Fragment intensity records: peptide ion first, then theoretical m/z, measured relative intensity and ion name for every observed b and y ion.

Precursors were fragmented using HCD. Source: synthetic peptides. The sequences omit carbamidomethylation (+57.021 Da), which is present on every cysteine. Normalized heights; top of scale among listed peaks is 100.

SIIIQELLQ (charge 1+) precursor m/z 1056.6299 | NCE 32
• (147.076 14) = y1+
• (201.123 48) = b2+
• (260.160 13) = y2+
• (314.207 100) = b3+
• (373.245 3) = y3+
• (427.292 34) = b4+
• (502.287 3) = y4+
• (555.350 12) = b5+
• (630.346 3) = y5+
• (684.393 51) = b6+
• (797.477 11) = b7+
• (910.561 1) = b8+

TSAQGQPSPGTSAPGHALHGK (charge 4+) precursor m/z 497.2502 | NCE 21
• (189.087 5) = b2+
• (260.124 1) = b3+
• (388.183 5) = b4+
• (408.727 1) = y8++
• (410.551 35) = y13+++
• (445.204 2) = b5+
• (471.913 21) = y15+++
• (487.762 2) = y10++
• (538.286 1) = y11++
• (566.797 7) = y12++
• (573.263 16) = b6+
• (599.971 2) = y19+++
• (615.323 100) = y13++
• (658.839 2) = y14++
• (707.365 12) = y15++
• (757.348 4) = b8+
• (799.905 1) = y17++
• (816.448 3) = y8+

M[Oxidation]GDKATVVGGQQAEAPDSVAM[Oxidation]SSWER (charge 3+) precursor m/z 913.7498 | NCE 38
• (175.119 63) = y1+
• (304.162 13) = y2+
• (320.091 15) = b3+
• (438.218 12) = b9++
• (448.186 12) = b4+
• (519.223 26) = b5+
• (577.273 24) = y4+
• (594.788 18) = b12++
• (620.271 15) = b6+
• (664.305 35) = y5+
• (719.339 49) = b7+
• (811.340 15) = y6+
• (818.408 100) = b8+
• (875.429 17) = b9+
• (882.377 23) = y7+
• (932.451 19) = b10+
• (1060.509 15) = b11+
• (1068.478 23) = y9+
• (1280.558 45) = y11+
• (1351.595 17) = y12+

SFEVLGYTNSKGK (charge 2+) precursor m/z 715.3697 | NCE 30
• (147.113 2) = y1+
• (204.134 7) = y2+
• (235.108 49) = b2+
• (332.229 5) = y3+
• (364.150 83) = b3+
• (419.261 5) = y4+
• (427.722 2) = y8++
• (463.219 35) = b4+
• (484.264 6) = y9++
• (533.304 7) = y5+
• (533.798 6) = y10++
• (576.303 6) = b5+
• (598.320 11) = y11++
• (633.324 3) = b6+
• (634.352 17) = y6+
• (671.854 3) = y12++
• (796.388 1) = b7+
• (797.415 17) = y7+
• (854.437 100) = y8+
• (897.435 1) = b8+
• (967.521 67) = y9+
• (1066.589 22) = y10+
• (1195.632 15) = y11+
• (1283.627 1) = b12+

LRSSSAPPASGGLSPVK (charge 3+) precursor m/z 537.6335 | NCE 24
• (147.113 12) = y1+
• (266.148 4) = b5++
• (343.234 4) = y3+
• (350.193 36) = b7++
• (372.716 6) = y8++
• (398.719 17) = b8++
• (434.238 12) = b9++
• (456.761 6) = y10++
• (477.754 7) = b10++
• (505.287 88) = y11++
• (600.372 9) = y6+
• (602.326 100) = b6+
• (657.393 21) = y7+
• (699.378 5) = b7+
• (744.425 33) = y8+
• (815.462 12) = y9+
• (867.468 10) = b9+
• (912.515 36) = y10+

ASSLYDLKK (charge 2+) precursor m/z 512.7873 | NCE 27
• (147.113 18) = y1+
• (159.076 46) = b2+
• (246.108 13) = b3+
• (275.208 11) = y2+
• (333.695 2) = y5++
• (359.193 7) = b4+
• (388.292 17) = y3+
• (390.237 8) = y6++
• (433.753 80) = y7++
• (477.269 82) = y8++
• (503.319 24) = y4+
• (522.256 3) = b5+
• (637.283 4) = b6+
• (666.382 100) = y5+
• (750.367 3) = b7+
• (779.466 41) = y6+
• (866.498 91) = y7+
• (878.462 1) = b8+
• (953.530 16) = y8+

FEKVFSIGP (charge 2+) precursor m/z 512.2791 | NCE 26
• (116.071 38) = y1+
• (173.092 100) = y2+
• (277.118 9) = b2+
• (504.282 7) = b4+
• (738.382 13) = b6+
• (747.440 10) = y7+
• (851.466 28) = b7+
• (908.488 13) = b8+

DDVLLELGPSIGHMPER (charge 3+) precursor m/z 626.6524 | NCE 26
• (175.119 5) = y1+
• (231.061 21) = b2+
• (304.162 1) = y2+
• (330.130 72) = b3+
• (363.671 2) = y6++
• (401.214 18) = y3+
• (420.213 1) = y7++
• (443.214 31) = b4+
• (512.256 29) = y9++
• (532.255 9) = y4+
• (540.766 100) = y10++
• (556.298 11) = b5+
• (597.308 61) = y11++
• (661.830 67) = y12++
• (669.314 6) = y5+
• (685.340 13) = b6+
• (718.372 94) = y13++
• (726.335 22) = y6+
• (774.914 58) = y14++
• (798.424 5) = b7+
• (824.448 7) = y15++
• (839.419 6) = y7+
• (926.451 3) = y8+
• (1023.504 11) = y9+
• (1080.526 10) = y10+
• (1193.609 3) = y11+

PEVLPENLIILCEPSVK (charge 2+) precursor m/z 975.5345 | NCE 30
• (147.113 29) = y1+
• (227.103 83) = b2+
• (326.171 27) = b3+
• (430.266 100) = y4+
• (559.309 22) = y5+
• (719.339 76) = y6+
• (779.393 17) = b7+
• (832.423 98) = y7+
• (892.477 35) = b8+
• (945.507 95) = y8+
• (1005.562 23) = b9+
• (1058.591 92) = y9+
• (1171.676 41) = y10+
• (1511.814 27) = y13+

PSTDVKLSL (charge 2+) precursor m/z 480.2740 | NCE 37
• (132.102 40) = y1+
• (185.092 49) = b2+
• (219.134 59) = y2+
• (286.140 7) = b3+
• (332.218 5) = y3+
• (371.211 5) = b7++
• (401.167 100) = b4+
• (414.727 2) = b8++
• (460.313 48) = y4+
• (500.235 31) = b5+
• (559.381 18) = y5+
• (628.330 7) = b6+
• (674.408 5) = y6+
• (741.414 4) = b7+
• (775.456 5) = y7+
• (862.488 10) = y8+

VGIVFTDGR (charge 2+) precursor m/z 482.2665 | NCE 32
• (157.097 8) = b2+
• (175.119 4) = y1+
• (232.140 49) = y2+
• (270.181 38) = b3+
• (298.145 1) = y5++
• (347.167 8) = y3+
• (347.680 1) = y6++
• (369.250 2) = b4+
• (432.732 1) = y8++
• (448.215 27) = y4+
• (595.283 100) = y5+
• (694.352 81) = y6+
• (789.414 1) = b8+
• (807.436 7) = y7+
• (864.457 34) = y8+

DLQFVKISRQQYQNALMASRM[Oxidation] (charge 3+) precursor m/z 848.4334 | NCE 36
• (166.053 7) = y1+
• (229.118 54) = b2+
• (357.177 100) = b3+
• (409.186 4) = y3+
• (480.223 12) = y4+
• (504.245 38) = b4+
• (519.247 1) = y9++
• (544.317 2) = b9++
• (603.314 8) = b5+
• (608.346 2) = b10++
• (611.264 15) = y5+
• (672.375 4) = b11++
• (724.348 13) = y6+
• (753.907 3) = b12++
• (795.385 7) = y7+
• (806.888 5) = y13++
• (817.936 3) = b13++
• (844.493 6) = b7+
• (850.404 20) = y14++
• (874.958 51) = b14++
• (906.946 22) = y15++
• (909.428 8) = y8+
• (910.476 7) = b15++
• (970.993 32) = y16++
• (1020.528 26) = y17++
• (1037.487 3) = y9+
• (1094.062 17) = y18++
• (1158.091 4) = y19++

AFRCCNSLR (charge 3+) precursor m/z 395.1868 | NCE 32
• (175.119 100) = y1+
• (219.113 8) = b2+
• (288.203 24) = y2+
• (375.235 51) = y3+
• (483.224 57) = y7++
• (489.278 37) = y4+
• (535.245 10) = b4+
• (556.758 83) = y8++
• (649.309 8) = y5+
• (695.275 6) = b5+
• (809.339 13) = y6+

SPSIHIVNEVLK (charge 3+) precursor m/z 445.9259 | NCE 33
• (147.113 74) = y1+
• (185.092 31) = b2+
• (260.197 45) = y2+
• (261.637 5) = b5++
• (272.124 2) = b3+
• (318.179 8) = b6++
• (351.213 3) = y6++
• (359.265 12) = y3+
• (367.713 12) = b7++
• (407.755 6) = y7++
• (476.285 100) = y8++
• (488.308 7) = y4+
• (489.256 9) = b9++
• (522.267 22) = b5+
• (532.827 10) = y9++
• (576.343 66) = y10++
• (595.332 4) = b11++
• (602.351 48) = y5+
• (624.869 42) = y11++
• (635.351 8) = b6+
• (701.419 75) = y6+
• (734.420 8) = b7+
• (814.503 38) = y7+
• (951.562 14) = y8+
• (977.505 9) = b9+